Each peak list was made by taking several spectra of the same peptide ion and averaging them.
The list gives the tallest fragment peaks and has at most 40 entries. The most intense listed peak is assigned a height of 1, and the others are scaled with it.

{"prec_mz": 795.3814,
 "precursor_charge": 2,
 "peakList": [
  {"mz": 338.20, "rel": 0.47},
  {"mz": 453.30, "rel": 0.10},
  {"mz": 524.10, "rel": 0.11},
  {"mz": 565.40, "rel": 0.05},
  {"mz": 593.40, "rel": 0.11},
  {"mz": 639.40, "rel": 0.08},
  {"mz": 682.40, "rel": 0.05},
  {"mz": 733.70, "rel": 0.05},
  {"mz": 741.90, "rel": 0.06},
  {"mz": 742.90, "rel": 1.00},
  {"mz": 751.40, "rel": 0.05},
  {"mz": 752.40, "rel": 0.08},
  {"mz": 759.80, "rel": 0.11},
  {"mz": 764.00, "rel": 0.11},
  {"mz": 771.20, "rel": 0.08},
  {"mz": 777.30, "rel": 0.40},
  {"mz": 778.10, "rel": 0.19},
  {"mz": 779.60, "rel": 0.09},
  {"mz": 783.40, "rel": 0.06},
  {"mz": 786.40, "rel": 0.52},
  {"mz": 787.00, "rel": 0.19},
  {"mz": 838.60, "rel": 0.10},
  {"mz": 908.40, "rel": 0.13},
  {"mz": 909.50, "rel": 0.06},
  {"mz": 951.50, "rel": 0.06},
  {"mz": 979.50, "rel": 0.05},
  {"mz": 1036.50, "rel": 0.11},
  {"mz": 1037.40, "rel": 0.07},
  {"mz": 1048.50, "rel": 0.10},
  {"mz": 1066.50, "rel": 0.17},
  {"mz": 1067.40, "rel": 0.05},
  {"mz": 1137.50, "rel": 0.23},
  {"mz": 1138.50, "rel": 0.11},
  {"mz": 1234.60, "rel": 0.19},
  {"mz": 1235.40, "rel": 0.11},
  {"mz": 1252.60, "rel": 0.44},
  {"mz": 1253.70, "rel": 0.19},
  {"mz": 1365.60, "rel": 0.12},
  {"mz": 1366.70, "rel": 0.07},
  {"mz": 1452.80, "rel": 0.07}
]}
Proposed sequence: HSIDTGAGVIDADYR (99%)
Share of listed intensity explained: 58%
Backbone bonds with an ion: 9 of 14
From protein: Probable deoxyuridine 5'-triphosphate nucleotidohydrolase (SPAC644.05c, Q9P6Q5)
Taxon: Schizosaccharomyces pombe
Peak identities: 524.10 = y4+; 639.40 = y5+; 752.40 = y6+; 908.40 = y8+; 979.50 = y9+; 1036.50 = y10+; 1252.60 = y12+; 1365.60 = y13+; 1452.80 = y14+; 682.40 = b7+; 838.60 = b9+; 951.50 = b10+; 1066.50 = b11+; 593.40 = b6-H2O+; 1048.50 = b11-H2O+; 338.20 = y2+ or b3+; 453.30 = y3+ or b4+; 1137.50 = y11+ or b12+; 1234.60 = b13-H2O+ or y12-H2O+; 786.40 = precursor-H2O++; 909.50 = y8+ iso1; 1037.40 = y10+ iso1; 1067.40 = b11+ iso1; 1253.70 = y12+ iso1; 1366.70 = y13+ iso1

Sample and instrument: The analysed material came from Schizosaccharomyces pombe. Spectra were acquired by CID fragmentation. Fragment masses are of low resolution, good to about 0.5 m/z.